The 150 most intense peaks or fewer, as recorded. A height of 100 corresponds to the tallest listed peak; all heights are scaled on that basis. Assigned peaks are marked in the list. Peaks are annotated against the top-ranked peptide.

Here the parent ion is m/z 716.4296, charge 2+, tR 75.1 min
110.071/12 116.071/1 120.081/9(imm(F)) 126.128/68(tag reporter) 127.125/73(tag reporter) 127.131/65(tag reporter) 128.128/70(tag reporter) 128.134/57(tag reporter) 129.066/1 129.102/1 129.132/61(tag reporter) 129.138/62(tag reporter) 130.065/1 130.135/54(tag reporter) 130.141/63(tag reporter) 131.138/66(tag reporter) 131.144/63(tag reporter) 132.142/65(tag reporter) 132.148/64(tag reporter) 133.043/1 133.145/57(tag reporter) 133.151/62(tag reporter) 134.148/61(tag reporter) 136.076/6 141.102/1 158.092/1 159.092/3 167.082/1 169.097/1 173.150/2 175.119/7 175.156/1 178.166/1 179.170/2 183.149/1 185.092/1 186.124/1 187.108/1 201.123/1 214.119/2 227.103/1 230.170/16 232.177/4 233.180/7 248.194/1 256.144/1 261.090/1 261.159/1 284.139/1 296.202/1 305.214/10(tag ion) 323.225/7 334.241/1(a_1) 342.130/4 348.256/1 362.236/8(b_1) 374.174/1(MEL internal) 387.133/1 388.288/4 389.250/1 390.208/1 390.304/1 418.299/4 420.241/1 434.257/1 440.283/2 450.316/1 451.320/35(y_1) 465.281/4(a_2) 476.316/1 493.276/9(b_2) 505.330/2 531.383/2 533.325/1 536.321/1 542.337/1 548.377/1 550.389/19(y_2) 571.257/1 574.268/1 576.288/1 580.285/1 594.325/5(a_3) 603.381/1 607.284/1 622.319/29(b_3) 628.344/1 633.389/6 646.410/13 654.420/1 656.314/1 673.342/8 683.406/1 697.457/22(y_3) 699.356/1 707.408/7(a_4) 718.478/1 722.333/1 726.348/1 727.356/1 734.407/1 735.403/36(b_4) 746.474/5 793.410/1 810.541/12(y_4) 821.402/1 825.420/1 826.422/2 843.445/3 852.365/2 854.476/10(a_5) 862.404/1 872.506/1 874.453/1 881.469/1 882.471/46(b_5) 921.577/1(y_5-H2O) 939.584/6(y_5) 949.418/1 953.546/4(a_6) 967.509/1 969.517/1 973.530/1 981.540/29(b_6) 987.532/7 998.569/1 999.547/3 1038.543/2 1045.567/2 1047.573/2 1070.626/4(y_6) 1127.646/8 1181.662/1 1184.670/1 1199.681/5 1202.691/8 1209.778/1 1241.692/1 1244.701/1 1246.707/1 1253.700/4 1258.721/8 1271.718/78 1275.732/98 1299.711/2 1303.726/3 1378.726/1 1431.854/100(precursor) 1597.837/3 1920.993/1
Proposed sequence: [TMTpro]-GMELFVK[TMTpro], 99%
PTMs: a TMTpro tag on the N-terminus and a TMTpro tag on K7
Chemical formula: C54[13C]14H112N10[15N]4O16S
Mass error: -0.4 ppm
Share of listed intensity explained: 77%
Cleavages seen: 6 of 6
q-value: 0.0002
Measured neutral mass: 1430.845 Da

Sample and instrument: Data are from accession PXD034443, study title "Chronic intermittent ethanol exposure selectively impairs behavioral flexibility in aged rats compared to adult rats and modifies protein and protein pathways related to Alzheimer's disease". This sample is of Rattus norvegicus origin. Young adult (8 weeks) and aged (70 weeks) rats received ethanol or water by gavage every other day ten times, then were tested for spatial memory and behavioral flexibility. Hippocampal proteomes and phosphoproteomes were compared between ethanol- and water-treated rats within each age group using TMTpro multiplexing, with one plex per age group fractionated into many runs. Sample conditions: material: hippocampus; time: young adult (8 weeks old at start); tmt mix: ethanol gavage and water gavage rats; fraction: 14. For digestion, trypsin was used. MS/MS acquired on Q Exactive HF.